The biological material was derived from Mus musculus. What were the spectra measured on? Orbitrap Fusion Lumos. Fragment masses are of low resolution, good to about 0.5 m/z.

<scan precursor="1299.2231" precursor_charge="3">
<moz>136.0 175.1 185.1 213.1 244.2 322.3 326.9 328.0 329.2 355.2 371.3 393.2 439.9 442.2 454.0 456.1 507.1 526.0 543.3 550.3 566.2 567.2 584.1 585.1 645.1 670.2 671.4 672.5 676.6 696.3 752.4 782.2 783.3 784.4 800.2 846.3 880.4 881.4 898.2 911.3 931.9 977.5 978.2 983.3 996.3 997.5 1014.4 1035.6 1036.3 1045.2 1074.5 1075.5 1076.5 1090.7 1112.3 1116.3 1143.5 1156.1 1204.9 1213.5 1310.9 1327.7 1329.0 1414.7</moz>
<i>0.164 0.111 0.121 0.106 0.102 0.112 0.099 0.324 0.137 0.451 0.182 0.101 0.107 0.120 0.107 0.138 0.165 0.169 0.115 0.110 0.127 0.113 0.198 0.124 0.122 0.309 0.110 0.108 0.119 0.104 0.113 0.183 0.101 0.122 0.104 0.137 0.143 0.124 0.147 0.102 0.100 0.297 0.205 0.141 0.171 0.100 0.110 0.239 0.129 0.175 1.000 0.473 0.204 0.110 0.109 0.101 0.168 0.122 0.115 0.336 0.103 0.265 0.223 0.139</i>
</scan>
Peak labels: no ion series assigned
Interpretation: no peptide assigned